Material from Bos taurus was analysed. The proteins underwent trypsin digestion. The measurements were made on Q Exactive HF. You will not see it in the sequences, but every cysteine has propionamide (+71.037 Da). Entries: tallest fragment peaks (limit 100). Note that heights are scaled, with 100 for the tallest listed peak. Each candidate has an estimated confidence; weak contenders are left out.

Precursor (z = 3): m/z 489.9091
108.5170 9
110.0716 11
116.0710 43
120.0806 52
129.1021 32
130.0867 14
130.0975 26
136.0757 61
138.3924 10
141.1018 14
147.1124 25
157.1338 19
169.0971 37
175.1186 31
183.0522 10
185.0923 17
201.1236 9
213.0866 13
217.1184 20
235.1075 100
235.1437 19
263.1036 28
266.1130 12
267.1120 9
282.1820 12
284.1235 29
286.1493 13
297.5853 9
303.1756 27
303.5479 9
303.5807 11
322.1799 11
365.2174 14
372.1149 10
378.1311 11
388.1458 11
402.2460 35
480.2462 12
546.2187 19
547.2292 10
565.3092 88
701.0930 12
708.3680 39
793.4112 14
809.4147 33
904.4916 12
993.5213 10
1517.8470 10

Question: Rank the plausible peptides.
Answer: DFDPALTE(me)YVQR
Confidence in the match: 90%

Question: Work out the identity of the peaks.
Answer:
  175.1186 y1 +R
  303.1756 y2 +Q
  402.2460 y3 +V
  565.3092 y4 +Y
  708.3680 y5 +E(me)
  809.4147 y6 +T
  263.1036 b2 +DF
  378.1311 b3 +D
  546.2187 b5 +PA
  286.1493 y2-NH3
  904.4916 y7-H2O
  235.1075 a2
  141.1018 int(PA-CO)
  169.0971 int(PA)
  185.0923 int(DP-CO)
  213.0866 int(DP)
  282.1820 int(PAL)
  284.1235 int(DPA)
  120.0806 imm F
  136.0757 imm Y